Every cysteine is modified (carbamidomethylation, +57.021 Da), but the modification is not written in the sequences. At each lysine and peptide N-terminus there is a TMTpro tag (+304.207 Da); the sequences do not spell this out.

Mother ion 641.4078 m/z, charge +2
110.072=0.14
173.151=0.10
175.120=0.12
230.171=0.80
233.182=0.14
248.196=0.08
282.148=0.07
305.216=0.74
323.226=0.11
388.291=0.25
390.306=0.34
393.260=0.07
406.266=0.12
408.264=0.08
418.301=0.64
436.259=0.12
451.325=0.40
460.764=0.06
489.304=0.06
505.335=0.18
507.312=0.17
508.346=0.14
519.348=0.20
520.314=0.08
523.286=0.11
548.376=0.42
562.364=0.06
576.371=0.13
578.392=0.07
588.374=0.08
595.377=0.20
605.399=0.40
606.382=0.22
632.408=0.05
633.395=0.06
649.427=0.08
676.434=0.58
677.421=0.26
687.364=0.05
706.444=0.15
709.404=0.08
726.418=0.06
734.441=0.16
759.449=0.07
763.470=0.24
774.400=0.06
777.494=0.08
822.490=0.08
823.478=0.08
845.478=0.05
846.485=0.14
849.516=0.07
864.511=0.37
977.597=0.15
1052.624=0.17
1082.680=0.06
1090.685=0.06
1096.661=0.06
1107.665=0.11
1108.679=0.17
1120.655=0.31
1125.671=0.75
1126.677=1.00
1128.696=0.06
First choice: LTGTGPK
Confidence in the match: confident
Lower-ranked matches: -
Molecular formula: C45[13C]14H102N10[15N]4O16
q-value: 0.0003
Protein: Calmodulin-regulated spectrin-associated protein 1 (Camsap1, A2AHC3)
Residues whose order the peaks leave open: none
Annotation:
| m/z | ion |
|---|---|
| 305.216 | whole tag |
| 418.301 | b(1) |
| 548.376 | y(2) |
| 605.399 | y(3) |
| 451.325 | y(1) |
| 864.511 | y(6) |
| 390.306 | a(1) |
| 677.421 | b(4) |
| 763.470 | y(5) |
| 519.348 | b(2) |
| 734.441 | b(5) |
| 706.444 | y(4) |
| 576.371 | b(3) |
| 649.427 | a(4) |
| 588.374 | y(3)-NH3 |
| 632.408 | precursor-H2O²⁺ |

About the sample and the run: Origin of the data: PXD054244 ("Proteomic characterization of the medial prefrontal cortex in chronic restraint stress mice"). Taxonomy: Mus musculus. Sample details: material: medial prefrontal cortex. The peptides result from digestion with trypsin. Mass spectrometer used: Orbitrap Fusion Lumos.